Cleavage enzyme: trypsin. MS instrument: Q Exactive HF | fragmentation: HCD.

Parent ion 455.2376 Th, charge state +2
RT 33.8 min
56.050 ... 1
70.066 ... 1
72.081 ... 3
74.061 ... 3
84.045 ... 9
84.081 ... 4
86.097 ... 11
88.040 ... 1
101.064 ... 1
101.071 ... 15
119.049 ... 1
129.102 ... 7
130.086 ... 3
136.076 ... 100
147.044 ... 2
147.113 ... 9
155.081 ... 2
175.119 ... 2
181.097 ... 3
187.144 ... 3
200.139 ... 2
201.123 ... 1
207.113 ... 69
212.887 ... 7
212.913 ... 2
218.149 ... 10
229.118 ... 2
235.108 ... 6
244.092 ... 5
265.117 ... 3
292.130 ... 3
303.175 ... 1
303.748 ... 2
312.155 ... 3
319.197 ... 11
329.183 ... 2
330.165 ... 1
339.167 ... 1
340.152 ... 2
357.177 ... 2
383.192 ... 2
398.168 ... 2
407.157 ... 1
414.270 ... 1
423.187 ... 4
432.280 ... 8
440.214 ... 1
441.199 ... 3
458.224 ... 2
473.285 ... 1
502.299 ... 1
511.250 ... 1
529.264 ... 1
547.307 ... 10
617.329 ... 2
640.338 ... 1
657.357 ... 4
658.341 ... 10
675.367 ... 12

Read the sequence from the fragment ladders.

Precursor m/z = 455.2376, charge = 2+, neutral mass = 908.461 Da.

We read the y series from the C-terminus, starting from water plus a proton (19.018):
y1 147.113: +128.095 = K
y2 218.149: +71.036 = A
y3 319.197: +101.048 = T
y4 432.280: +113.083 = L/I
y5 547.307: +115.027 = D
y6 675.367: +128.060 = Q
Mass difference, last y ion to MH+: 234.10 = possibly A + Y, or F + S, or H + P (order not shown)

Combined: <gap 234.10>QDLTAK. These steps give only the mass of each gap. Each L may be isoleucine.

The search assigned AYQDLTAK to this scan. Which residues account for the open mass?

AY weighs 234.100, for the gap of 234.10.
The whole peptide comes to 908.460 Da, against 908.461 measured.

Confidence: near certain
Annotated peaks: 147.113 [y1], 218.149 [y2], 319.197 [y3], 432.280 [y4], 547.307 [y5], 675.367 [y6], 235.108 [b2], 129.102 [y1-H2O], 130.086 [y1-NH3], 200.139 [y2-H2O], 201.123 [y2-NH3], 414.270 [y4-H2O], 657.357 [y6-H2O], 658.341 [y6-NH3], 329.183 [y6-H2O²⁺], 207.113 [a2], 229.118 [int(DL)], 244.092 [int(QD)], 292.130 [int(YQ)], 312.155 [int(DLT-H2O)], 330.165 [int(DLT)], 357.177 [int(QDL)], 407.157 [int(YQD)], 458.224 [int(QDLT)], 74.061 [immonium T], 84.045 [immonium Q-NH3], 84.081 [immonium K-NH3], 86.097 [immonium L/I], 88.040 [immonium D], 101.071 [immonium Q], 136.076 [immonium Y]